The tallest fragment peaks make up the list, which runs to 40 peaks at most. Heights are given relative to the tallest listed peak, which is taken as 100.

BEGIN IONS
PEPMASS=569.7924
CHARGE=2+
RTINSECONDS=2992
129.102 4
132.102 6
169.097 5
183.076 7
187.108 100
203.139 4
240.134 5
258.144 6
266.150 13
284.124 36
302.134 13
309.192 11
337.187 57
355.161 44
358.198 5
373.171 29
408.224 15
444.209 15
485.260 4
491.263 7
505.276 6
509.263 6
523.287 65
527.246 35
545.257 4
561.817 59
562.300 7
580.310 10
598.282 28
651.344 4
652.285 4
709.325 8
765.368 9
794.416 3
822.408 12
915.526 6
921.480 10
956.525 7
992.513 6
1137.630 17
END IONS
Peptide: [Acetyl]-SATAATAPPAAPA - 0.99
Modifications: acetylation on the N-terminus | Formula: C49H79N13O18 | Error: +3.2 ppm | Explained intensity: 67%
Matched peaks: 169.10 = y2-H2O, 183.08 = b2-H2O, 187.11 = y2, 240.13 = y3-H2O, 258.14 = y3, 266.15 = internal APP, 284.12 = b3-H2O, 302.13 = b3, 337.19 = internal APPA, 355.16 = b4-H2O, 373.17 = b4, 444.21 = b5, 523.29 = y6, 527.25 = b6-H2O, 545.26 = b6, 598.28 = b7-H2O

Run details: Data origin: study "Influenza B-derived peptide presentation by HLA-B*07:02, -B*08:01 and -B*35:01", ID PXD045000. Sampled organism(s): Homo sapiens. Sample details: strain: C1R.B*07:02; material: B-lymphoblastoid cells; genotype: transfected with HLA-B*07:02; treatment: uninfected; extract: HLA class I peptides immunopurified with W6/32 antibody; fraction: pool 6. The workflow contained no protease digestion step. MS instrument: Q Exactive.